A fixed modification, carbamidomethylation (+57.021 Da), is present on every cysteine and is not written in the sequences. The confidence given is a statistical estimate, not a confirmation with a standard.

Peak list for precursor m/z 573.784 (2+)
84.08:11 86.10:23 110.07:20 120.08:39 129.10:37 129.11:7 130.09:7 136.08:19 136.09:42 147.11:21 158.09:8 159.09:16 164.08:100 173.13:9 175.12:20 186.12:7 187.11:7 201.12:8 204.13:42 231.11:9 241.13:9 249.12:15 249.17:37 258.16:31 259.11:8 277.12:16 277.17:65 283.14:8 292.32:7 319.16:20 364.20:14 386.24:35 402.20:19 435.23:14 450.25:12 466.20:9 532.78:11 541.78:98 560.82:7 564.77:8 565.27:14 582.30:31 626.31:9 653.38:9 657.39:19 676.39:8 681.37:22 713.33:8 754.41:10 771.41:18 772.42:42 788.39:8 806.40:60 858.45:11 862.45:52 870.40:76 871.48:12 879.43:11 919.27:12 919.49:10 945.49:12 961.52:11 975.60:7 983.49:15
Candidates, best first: {"(+26.02)-HISAFVM(+15.99)DGK": "80%", "something unlisted": "20%"}
Interpreted peaks: 84.08 imm(K-NH3), 86.10 imm(L/I), 110.07 imm(H), 120.08 imm(F), 129.10 y1-H2O+, 130.09 y1-NH3+, 136.09 a1+, 147.11 y1+, 164.08 b1+, 173.13 IS-CO internal, 186.12 y2-H2O+, 187.11 y2-NH3+, 201.12 IS internal, 204.13 y2+, 249.17 a2+, 277.17 b2+, 319.16 y3+, 364.20 b3+, 402.20 y4-CH4SO+, 435.23 b4+, 466.20 y4+, 541.78 precursor-CH4SO++, 565.27 y5+, 582.30 b5+, 653.38 a6+, 681.37 b6+, 806.40 y8-CH4SO+, 870.40 y8+, 879.43 b8-CH4SO+, 919.49 y9-CH4SO+, 983.49 y9+

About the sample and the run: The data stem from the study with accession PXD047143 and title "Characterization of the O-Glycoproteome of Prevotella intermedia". The sample is from Prevotella intermedia ATCC 25611 = DSM 20706. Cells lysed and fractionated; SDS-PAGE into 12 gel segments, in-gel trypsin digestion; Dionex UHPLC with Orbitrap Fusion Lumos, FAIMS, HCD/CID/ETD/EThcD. Sample details: strain: ATCC 25611. The proteins underwent trypsin digestion. Instrument | Orbitrap Fusion Lumos.